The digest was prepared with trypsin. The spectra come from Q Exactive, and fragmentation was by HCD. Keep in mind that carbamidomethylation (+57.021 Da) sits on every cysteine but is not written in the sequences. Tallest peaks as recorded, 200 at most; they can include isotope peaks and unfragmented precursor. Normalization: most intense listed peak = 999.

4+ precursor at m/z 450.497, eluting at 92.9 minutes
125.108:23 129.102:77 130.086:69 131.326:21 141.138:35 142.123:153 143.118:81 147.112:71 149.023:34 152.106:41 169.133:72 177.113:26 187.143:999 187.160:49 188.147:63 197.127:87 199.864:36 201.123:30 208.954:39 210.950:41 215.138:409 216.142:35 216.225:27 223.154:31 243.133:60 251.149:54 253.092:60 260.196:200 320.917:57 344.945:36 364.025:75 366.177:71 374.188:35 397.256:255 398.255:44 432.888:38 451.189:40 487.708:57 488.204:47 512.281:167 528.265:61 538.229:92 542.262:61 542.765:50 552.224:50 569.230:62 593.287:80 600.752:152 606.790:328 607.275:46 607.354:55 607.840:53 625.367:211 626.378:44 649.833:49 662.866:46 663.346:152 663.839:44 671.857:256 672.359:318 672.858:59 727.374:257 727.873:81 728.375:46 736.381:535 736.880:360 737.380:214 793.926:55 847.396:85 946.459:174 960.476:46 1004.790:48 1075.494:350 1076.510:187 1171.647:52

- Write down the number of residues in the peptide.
  It has 15 residues.

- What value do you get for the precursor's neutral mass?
  With 1.00728 as the proton mass, (m/z − 1.00728) × 4 = 1797.959 Da.

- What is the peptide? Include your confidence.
  LTLEEGRDFLLDHLK, probability 99%

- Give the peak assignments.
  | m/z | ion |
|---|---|
| 187.14 | a2 |
| 736.38 | y12(2+) |
| 215.14 | b2 |
| 736.88 | y12(2+) M+1 |
| 672.36 | y11(2+) M+1 |
| 727.37 | y12-H2O(2+) |
| 671.86 | y11(2+) |
| 397.26 | y3 |
| 737.38 | y12(2+) M+2 |
| 625.37 | y5 |
| 260.20 | y2 |
| 512.28 | y4 |
| 663.35 | y11-NH3(2+) |
| 197.13 | b2-H2O |
| 727.87 | y12-H2O(2+) M+1 |
| 129.10 | y1-H2O |
| 366.18 | internal LDH |
| 147.11 | y1 |
| 130.09 | y1-NH3 |
| 188.15 | a2 M+1 |
| 253.09 | internal DH |
| 243.13 | internal LE |
| 672.86 | y11(2+) M+2 |
| 607.35 | y5-H2O |
| 251.15 | internal HL |
| 728.38 | y12-H2O(2+) M+2 |
| 216.14 | b2 M+1 |
| 223.15 | internal HL-CO |